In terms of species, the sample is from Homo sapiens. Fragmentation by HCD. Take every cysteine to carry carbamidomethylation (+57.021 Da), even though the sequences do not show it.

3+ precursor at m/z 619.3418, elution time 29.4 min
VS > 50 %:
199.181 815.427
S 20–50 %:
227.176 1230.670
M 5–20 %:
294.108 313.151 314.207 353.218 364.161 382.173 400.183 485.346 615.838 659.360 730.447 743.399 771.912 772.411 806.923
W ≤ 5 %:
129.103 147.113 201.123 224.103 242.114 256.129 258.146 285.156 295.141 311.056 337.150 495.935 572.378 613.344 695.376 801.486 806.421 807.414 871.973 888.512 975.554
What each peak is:
  129.103 y1-H2O
  147.113 y1
  199.181 a2
  201.123 internal-LS
  224.103 internal-SGP-H2O
  227.176 b2
  242.114 internal-SGP
  256.129 internal-PAS
  258.146 internal-LSG
  313.151 internal-SGPA
  314.207 b3
  353.218 b4-H2O
  485.346 y4
  572.378 y5
  613.344 precursor-H2O^3
  615.838 y13^2
  659.360 y14^2
  730.447 y7
  743.399 y16^2
  771.912 y17^2
  772.411 y17^2 iso1
  801.486 y8
  806.421 y18-H2O^2
  806.923 y18-NH3^2
  815.427 y18^2
  871.973 y19^2
  888.512 y9
  975.554 y10
  1230.670 y13
Possible identities:
- LLSGPASPGTSSAASSPLKK	0.99
Molecular formula: C80H138N22O28 | Calculated mass: 1855.0051 Da | Precursor mass error: -0.8 ppm | Matched intensity: 86% | Observed mass: 1855.004 Da | Order not shown by the fragments: P5-A6, P8-T10, A14-S15, P17-K19